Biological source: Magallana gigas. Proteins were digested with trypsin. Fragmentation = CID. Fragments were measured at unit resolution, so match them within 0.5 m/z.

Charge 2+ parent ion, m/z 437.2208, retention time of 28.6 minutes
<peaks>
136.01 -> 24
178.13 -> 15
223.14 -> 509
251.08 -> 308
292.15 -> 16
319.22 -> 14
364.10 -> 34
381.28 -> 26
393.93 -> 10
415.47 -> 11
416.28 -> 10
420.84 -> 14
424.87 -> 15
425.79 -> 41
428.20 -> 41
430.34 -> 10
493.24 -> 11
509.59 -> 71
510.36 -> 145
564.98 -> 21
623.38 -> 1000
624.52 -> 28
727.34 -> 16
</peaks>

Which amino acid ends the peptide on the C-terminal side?
K (lysine).

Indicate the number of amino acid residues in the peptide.
Residue count: 7.

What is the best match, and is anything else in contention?
SYIEYAK
Certainty: confident
Close rivals: none

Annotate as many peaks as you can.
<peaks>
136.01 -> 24 [Imm-Y]
178.13 -> 15 [unassigned]
223.14 -> 509 [a2]
251.08 -> 308 [b2]
292.15 -> 16 [unassigned]
319.22 -> 14 [unassigned]
364.10 -> 34 [unassigned]
381.28 -> 26 [y3]
393.93 -> 10 [unassigned]
415.47 -> 11 [unassigned]
416.28 -> 10 [unassigned]
420.84 -> 14 [unassigned]
424.87 -> 15 [unassigned]
425.79 -> 41 [unassigned]
428.20 -> 41 [precursor-H2O^2]
430.34 -> 10 [unassigned]
493.24 -> 11 [unassigned]
509.59 -> 71 [unassigned]
510.36 -> 145 [y4]
564.98 -> 21 [unassigned]
623.38 -> 1000 [y5]
624.52 -> 28 [y5 13C]
727.34 -> 16 [b6]
</peaks>

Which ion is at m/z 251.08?
m/z 251.08 is due to b2, that is, the first 2 residues (SY), charge 1+.

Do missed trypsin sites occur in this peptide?
No missed sites.

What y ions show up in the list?
y3, y4 and y5.